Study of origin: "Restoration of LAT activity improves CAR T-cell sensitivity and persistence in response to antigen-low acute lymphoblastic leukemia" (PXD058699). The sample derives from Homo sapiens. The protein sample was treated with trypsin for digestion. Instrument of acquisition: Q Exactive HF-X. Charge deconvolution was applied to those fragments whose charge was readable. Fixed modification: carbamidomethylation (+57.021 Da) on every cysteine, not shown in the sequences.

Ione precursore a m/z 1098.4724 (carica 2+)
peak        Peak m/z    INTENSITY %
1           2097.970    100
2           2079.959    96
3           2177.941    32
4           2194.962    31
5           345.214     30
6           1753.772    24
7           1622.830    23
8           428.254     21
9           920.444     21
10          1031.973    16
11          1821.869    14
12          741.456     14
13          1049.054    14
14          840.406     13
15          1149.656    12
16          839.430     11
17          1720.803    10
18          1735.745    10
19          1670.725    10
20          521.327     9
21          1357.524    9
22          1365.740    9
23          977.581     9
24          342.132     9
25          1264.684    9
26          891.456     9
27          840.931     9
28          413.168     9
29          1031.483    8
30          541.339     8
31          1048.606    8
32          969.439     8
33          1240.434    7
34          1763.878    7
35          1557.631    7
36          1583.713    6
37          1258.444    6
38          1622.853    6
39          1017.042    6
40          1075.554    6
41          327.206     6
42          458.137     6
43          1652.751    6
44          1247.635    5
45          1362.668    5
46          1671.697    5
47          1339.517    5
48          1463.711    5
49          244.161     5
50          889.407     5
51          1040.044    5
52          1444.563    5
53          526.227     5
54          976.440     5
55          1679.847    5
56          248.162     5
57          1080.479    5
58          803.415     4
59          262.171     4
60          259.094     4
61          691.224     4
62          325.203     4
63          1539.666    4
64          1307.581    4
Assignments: 248.162 = y2; 259.094 = b2; 327.206 = y3-H2O; 345.214 = y3; 428.254 = y4-H3PO4; 458.137 = b4-H2O; 526.227 = y4; 541.339 = y5-H3PO4; 741.456 = y7-H3PO4; 839.430 = y7; 889.407 = y16²⁺; 920.444 = y17-H3PO4²⁺; 969.439 = y17²⁺; 976.440 = b18-H3PO4²⁺; 977.581 = y9-H3PO4; 1048.606 = y10-H3PO4; 1075.554 = y9; 1149.656 = y11-H3PO4; 1240.434 = b11-H2O; 1247.635 = y11; 1258.444 = b11; 1264.684 = y12-H3PO4; 1339.517 = b12-H2O; 1357.524 = b12; 1362.668 = y12; 1365.740 = y13-H3PO4; 1444.563 = b13; 1463.711 = y13; 1557.631 = b14; 1622.830 = y15-H3PO4; 1670.725 = b15; 1679.847 = y16-H3PO4; 1720.803 = y15; 1753.772 = b16-H3PO4
Leading candidate: EECGPCTDTAHVSLIT(+79.97)PTK
Conf.: very high
Alternatives: n/a
Modified residues: phosphorylation on T16; Chemical formula: C87H143N24O36PS2; Precursor error: +1.2 ppm; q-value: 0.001; Protein: AN1-type zinc finger protein 3 (ZFAND3, Q9H8U3); Residues: 97-115; Organism: Homo sapiens